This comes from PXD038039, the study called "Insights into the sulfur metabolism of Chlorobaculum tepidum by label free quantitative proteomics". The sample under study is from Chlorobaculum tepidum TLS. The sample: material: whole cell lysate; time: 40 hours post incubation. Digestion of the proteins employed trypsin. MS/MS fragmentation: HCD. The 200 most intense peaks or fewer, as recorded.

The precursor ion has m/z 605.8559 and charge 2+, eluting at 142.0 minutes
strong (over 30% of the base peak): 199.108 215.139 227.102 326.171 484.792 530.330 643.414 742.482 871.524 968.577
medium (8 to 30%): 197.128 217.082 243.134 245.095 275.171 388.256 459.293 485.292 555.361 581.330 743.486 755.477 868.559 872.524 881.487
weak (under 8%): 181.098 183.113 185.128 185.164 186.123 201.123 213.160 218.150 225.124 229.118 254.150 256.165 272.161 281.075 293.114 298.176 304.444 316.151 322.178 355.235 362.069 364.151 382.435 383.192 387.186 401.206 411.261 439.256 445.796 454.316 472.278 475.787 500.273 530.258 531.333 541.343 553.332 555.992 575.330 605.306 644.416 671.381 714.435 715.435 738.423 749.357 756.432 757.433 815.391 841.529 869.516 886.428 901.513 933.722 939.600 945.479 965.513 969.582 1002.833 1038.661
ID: ELPEVLAAIGAK
Estimated probability: 99%
Elemental formula: C55H95N13O17
Calculated monoisotopic mass: 1209.6969 Da
Precursor mass error: +0.3 ppm
Intensity explained: 72%
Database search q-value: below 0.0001
From protein: Ribosomal protein uS12 methylthiotransferase RimO (rimO, Q8KCL7)
Protein positions: 112-123
Species: Chlorobaculum tepidum
Observed mass: 1209.697 Da
Fragment matches:
int. LA	185.128
int. VL-CO	185.164
int. PE-CO	199.108
y2-NH3	201.123
int. VL	213.160
a2	215.139
y2	218.150
b2-H2O	225.124
int. PE	227.102
int. EV	229.118
b2	243.134
int. LAA	256.165
y3	275.171
b3-H2O	322.178
int. PEV	326.171
int. VLAA	355.235
y4	388.256
int. LPEV	439.256
y5	459.293
y10-H2O(2+)	475.787
y10(2+)	484.792
y10(2+) isotope	485.292
y6	530.330
y6 isotope	531.333
int. PEVLAA	581.330
y7	643.414
y7 isotope	644.416
y8	742.482
y8 isotope	743.486
y9	871.524
y9 isotope	872.524
y10	968.577
y10 isotope	969.582
Likely co-fragmented peptide: RTNILASIPVGEAM[Oxidation]LGR/3 at m/z 605.34, with y7 749.357, b7 756.432, b8 869.516, y9 945.479